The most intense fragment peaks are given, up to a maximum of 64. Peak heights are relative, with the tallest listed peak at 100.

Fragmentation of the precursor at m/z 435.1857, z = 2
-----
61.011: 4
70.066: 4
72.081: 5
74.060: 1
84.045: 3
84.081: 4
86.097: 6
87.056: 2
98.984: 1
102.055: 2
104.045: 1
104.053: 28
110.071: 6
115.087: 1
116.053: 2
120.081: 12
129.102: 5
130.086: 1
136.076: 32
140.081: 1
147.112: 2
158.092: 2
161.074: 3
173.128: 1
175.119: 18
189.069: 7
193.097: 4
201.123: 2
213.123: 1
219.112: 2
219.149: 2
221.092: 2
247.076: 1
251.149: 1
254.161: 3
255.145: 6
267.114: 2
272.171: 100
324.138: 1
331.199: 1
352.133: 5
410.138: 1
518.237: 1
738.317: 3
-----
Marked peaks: 175.119 is y1 +R, 272.171 is y2 +P, 518.237 is y4 +MD, 738.317 is y6 +GY, 189.069 is b2 +MG, 352.133 is b3 +Y, 158.092 is y1-NH3, 254.161 is y2-H2O, 255.145 is y2-NH3, 161.074 is a2, 324.138 is a3, 193.097 is GY-CO internal, 221.092 is GY internal, 247.076 is MD internal, 410.138 is YMD internal, 70.066 is imm. P, 104.053 is imm. M, 136.076 is imm. Y
Peptide: MGYMDPR [0.98]
Modifications: none | Elemental formula: C36H56N10O11S2 | Calculated mass: 868.3571 Da | Share of listed intensity explained: 76% | Bonds covered: 5 of 6 | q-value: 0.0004 | Neutral mass: 868.357 Da | Order not fixed by the main ion series: M4-D5

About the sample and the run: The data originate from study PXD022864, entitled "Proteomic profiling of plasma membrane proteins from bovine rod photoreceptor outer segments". Species listed for the study: Bos taurus and Mus musculus. Proteomic profiling of photoreceptor outer segment plasma membrane proteins using label-free quantitation. These runs are mouse retina serial sections (protein distribution across retinal layers) and mouse rod outer segment absolute quantification runs. Conditions of this sample: material: retina serial section; section number: 6. The sample was digested using trypsin. Fragment spectra were generated by HCD and measured on Q Exactive HF.